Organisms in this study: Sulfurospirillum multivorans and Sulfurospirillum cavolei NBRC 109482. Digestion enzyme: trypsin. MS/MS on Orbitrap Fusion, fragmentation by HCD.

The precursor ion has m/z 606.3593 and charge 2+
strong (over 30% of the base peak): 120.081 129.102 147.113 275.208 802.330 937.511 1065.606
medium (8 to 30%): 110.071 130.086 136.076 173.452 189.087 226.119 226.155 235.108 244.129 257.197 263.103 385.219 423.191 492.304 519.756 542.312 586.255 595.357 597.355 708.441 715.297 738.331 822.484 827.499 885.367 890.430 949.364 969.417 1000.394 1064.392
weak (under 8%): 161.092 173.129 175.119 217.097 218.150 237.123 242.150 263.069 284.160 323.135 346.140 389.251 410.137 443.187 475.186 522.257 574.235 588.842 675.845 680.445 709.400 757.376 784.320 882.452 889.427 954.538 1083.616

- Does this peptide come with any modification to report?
  None to report.

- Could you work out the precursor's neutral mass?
  Applying (m/z − 1.00728) × 2 yields 1210.704 Da.

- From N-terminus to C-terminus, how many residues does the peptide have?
  A total of 10 residues.

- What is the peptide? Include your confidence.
  LDRPILNDKK (prob. 0.99)

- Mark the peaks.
  y1 at 147.113, y2 at 275.208, y7 at 827.499, y8^2+ at 492.304, b3 at 385.219, b5 at 595.357, b6 at 708.441, b7 at 822.484, b8 at 937.511, b9 at 1065.606, y1-H2O at 129.102, y1-NH3 at 130.086, y2-H2O at 257.197, a6 at 680.445, precursor-H2O^2+ at 597.355